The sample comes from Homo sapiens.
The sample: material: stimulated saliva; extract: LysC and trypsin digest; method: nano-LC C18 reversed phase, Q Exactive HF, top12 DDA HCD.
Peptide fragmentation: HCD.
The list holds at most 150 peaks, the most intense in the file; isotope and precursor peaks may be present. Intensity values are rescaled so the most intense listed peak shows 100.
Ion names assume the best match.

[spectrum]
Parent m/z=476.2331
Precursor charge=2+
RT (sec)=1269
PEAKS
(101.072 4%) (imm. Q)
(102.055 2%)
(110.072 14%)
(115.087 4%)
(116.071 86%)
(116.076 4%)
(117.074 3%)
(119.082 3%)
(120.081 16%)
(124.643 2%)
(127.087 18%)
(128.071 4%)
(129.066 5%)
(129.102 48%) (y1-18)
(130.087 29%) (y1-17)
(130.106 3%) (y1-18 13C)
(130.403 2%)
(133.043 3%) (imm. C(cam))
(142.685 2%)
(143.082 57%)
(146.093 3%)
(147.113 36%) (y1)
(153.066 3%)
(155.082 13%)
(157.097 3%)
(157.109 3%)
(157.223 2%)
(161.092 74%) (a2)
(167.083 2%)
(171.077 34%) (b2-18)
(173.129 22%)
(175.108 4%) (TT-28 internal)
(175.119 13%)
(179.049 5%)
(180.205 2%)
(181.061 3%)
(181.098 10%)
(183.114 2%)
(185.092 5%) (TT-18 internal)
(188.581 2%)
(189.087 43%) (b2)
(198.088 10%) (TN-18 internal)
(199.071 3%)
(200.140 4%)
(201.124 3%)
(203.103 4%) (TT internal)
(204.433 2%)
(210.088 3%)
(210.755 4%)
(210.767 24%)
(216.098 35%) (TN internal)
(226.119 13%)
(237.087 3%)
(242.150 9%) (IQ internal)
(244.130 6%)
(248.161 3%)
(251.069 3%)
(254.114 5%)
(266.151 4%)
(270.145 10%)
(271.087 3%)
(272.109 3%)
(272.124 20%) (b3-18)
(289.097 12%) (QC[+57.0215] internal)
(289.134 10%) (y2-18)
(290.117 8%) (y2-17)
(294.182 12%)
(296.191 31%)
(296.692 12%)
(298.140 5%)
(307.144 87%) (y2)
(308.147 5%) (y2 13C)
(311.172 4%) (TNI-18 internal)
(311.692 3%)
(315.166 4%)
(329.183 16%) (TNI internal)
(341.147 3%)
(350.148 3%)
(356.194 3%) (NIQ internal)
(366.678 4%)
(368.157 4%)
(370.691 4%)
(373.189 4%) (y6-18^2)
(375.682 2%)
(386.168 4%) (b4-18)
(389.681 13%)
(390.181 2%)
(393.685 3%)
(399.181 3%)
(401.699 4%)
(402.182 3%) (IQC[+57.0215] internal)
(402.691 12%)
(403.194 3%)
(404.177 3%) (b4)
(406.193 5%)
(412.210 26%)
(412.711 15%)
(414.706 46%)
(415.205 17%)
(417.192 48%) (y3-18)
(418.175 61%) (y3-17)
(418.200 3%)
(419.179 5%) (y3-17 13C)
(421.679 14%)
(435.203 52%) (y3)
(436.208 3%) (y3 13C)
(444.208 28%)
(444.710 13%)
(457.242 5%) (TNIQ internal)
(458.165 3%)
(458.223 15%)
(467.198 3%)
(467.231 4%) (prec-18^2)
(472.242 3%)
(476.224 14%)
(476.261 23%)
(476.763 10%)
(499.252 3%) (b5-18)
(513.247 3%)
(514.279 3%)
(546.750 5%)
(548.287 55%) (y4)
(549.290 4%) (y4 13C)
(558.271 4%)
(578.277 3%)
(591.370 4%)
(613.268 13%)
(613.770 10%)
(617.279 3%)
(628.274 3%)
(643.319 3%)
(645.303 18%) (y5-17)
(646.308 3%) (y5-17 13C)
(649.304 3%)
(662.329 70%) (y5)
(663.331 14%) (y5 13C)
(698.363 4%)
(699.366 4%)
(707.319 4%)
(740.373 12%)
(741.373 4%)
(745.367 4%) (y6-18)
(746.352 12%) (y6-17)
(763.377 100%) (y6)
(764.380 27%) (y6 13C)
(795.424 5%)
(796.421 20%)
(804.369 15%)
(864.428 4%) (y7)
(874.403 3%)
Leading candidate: STTNIQC[+57.0215]K (99%)
Mods: carbamidomethylation on C7 | Matched intensity: 53% | Bonds covered: 7 of 7 | Protein match: Ribonuclease 4 (RNASE4, P34096) | Residues: 86-93 | Species: Homo sapiens | Neutral mass: 950.452 Da